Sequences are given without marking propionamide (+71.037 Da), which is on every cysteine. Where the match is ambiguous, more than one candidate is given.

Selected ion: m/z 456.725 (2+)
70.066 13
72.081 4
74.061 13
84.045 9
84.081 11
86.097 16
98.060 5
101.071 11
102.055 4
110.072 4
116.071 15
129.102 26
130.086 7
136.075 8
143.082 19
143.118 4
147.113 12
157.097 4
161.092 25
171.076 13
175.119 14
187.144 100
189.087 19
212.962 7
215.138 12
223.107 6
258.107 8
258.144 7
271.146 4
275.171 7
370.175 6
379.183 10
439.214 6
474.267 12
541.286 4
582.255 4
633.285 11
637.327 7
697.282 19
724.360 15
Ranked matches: {"STSYAQQK": "near certain"}
PTMs: none | Chemical formula: C38H61N11O15 | Theoretical neutral mass: 911.4349 Da | Backbone bonds with an ion: 5 of 7 | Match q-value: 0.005 | From protein: Dynamin-like GTPase OPA1, mitochondrial (OPA1, A0A3Q1LJL3) | Location: 236-243
Peaks accounted for: 147.113 is y1, 275.171 is y2, 474.267 is y4, 637.327 is y5, 724.360 is y6, 189.087 is b2, 129.102 is y1-H2O, 130.086 is y1-NH3, 258.144 is y2-NH3, 171.076 is b2-H2O, 258.107 is b3-H2O, 161.092 is a2, 74.061 is imm(T), 84.045 is imm(Q-NH3), 84.081 is imm(K-NH3), 101.071 is imm(Q), 136.075 is imm(Y)

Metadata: Organism: Bos taurus. Sample details: strain: German Holstein; material: kidney cortex and medulla; medium: total mixed ration, 15% crude protein. Digestion: trypsin. Tandem mass spectra were obtained on Q Exactive HF.